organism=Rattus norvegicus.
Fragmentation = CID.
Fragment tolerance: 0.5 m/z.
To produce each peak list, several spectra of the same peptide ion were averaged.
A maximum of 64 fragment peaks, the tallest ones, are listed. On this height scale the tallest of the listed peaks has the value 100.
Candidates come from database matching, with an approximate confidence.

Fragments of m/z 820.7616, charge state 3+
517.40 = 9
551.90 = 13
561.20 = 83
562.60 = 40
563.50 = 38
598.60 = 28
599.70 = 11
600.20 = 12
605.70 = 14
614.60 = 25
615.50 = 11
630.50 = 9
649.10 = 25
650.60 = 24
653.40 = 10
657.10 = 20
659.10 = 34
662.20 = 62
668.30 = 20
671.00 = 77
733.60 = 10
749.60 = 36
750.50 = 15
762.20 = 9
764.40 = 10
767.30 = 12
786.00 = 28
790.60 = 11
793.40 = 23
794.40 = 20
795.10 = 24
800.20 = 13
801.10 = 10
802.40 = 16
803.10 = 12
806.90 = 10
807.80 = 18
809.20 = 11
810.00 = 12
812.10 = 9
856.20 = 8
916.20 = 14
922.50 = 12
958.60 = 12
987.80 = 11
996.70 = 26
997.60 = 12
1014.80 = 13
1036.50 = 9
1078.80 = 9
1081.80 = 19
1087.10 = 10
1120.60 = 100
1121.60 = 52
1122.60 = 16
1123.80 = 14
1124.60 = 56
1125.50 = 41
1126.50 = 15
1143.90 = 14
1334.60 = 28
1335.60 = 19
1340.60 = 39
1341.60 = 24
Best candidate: LGQGLC[Carbamidomethyl]SFNHLLPTEYIQTLR
Assignment confidence: near certain
Other contenders: none found
Theoretical neutral mass: 2459.2631 Da
Backbone bonds with an ion: 11 of 20
Residues whose order the peaks leave open: L1-Q3, G4-L5, C6-L11, P13-T14
Peaks accounted for: [(1120.60, "y9+"), (671.00, "b12++"), (1121.60, "y9+ isotope"), (1340.60, "b12+"), (996.70, "y16++"), (614.60, "b11++"), (1341.60, "b12+ isotope"), (793.40, "y6+"), (1081.80, "y18++"), (1143.90, "b20++"), (922.50, "y7+"), (1087.10, "b19++"), (630.50, "y5+"), (517.40, "y4+"), (1036.50, "b18++")]